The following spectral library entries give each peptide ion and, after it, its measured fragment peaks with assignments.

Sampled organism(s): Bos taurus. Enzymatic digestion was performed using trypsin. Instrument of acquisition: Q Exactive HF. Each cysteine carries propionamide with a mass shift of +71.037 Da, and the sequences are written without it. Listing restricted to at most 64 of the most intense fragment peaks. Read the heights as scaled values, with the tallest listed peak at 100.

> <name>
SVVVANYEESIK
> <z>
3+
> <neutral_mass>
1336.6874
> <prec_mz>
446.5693
MZ;norm. int.;label
428.250;100;
159.113;90;a2
136.076;83;immonium Y
147.113;77;y1
129.102;51;y1-H2O
171.149;44;internal-VV-CO
187.108;44;b2
476.273;37;y4
286.176;33;b3
605.315;30;y5
130.087;26;y1-NH3
317.218;26;
102.055;25;immonium E
199.144;25;internal-VV
360.029;21;
260.196;19;y2
347.228;16;y3
553.273;15;
953.452;15;y8
120.081;15;
458.255;14;y4-H2O
186.087;14;internal-AN
385.243;14;b4
175.119;14;
623.376;13;
768.376;13;y6
587.302;12;y5-H2O
345.224;11;
240.134;10;
361.027;10;
187.071;9;
456.279;9;b5
201.124;8;internal-SI
304.128;8;
359.027;8;
171.113;8;internal-VA
212.969;8;
232.141;7;
459.311;7;
622.378;7;
183.113;7;internal-SI-H2O
536.249;7;
936.434;6;y8-NH3
169.061;6;
110.071;6;
143.118;6;internal-VA-CO
341.685;6;
433.173;5;
268.166;5;b3-H2O
882.420;5;y7
346.124;5;internal-EES
439.227;5;
670.377;5;
339.202;5;
329.217;4;y3-H2O
865.388;4;y7-NH3
207.111;4;
300.153;4;
268.132;4;
111.561;4;
357.212;4;
571.311;4;
104.053;4;
438.270;4;b5-H2O
//
Confidence: 0.99